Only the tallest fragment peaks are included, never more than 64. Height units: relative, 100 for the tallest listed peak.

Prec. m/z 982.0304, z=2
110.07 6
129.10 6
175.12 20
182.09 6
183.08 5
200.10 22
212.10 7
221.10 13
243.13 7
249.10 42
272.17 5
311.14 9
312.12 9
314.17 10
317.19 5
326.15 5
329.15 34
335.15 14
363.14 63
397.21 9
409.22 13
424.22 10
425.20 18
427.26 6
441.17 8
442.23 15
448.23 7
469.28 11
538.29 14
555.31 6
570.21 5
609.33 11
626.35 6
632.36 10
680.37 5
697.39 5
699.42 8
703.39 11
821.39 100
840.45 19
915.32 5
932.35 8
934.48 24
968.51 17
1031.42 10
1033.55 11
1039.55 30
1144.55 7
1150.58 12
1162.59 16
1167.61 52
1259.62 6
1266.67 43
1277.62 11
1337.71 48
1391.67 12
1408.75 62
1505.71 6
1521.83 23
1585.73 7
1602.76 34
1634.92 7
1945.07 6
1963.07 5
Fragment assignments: 175.12 = y1, 317.19 = y3, 448.23 = y4, 632.36 = y6, 703.39 = y7, 840.45 = y8, 968.51 = y9, 1039.55 = y10, 1167.61 = y11, 1266.67 = y12, 1337.71 = y13, 1408.75 = y14, 1521.83 = y15, 1634.92 = y16, 200.10 = b2, 329.15 = b3, 442.23 = b4, 555.31 = b5, 626.35 = b6, 697.39 = b7, 1150.58 = y11-NH3, 182.09 = b2-H2O, 183.08 = b2-NH3, 311.14 = b3-H2O, 312.12 = b3-NH3, 424.22 = b4-H2O, 425.20 = b4-NH3, 538.29 = b5-NH3, 609.33 = b6-NH3, 680.37 = b7-NH3, 1963.07 = precursor, 243.13 = int EL, 314.17 = int AEL, 427.26 = int AELL, 110.07 = immonium H
Best candidate: QAELLAAVQAQHAALMAAR [almost certain]
PTMs: none
Theoretical neutral mass: 1962.0469 Da
Mass error: -0.3 ppm
Bond coverage: 15 of 18
Neutral mass: 1962.046 Da

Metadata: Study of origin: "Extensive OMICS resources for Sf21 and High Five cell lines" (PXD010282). Species in the dataset: Spodoptera frugiperda and Trichoplusia ni. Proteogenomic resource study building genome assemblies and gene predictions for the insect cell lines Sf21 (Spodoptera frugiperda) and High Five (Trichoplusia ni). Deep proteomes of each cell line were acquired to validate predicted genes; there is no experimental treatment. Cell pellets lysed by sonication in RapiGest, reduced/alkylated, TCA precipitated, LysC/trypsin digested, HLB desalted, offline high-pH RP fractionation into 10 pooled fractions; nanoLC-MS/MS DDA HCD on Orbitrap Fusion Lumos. Recorded for this sample: strain: Sf21; material: cells; extract: tryptic peptides, high pH reversed-phase prefractionated; method: MaxQuant Andromeda peak list, HCD FTMS. Proteins were cut into peptides with trypsin. These are deconvoluted peaks, so an ion of higher charge, the precursor included, can appear at its 1+ m/z.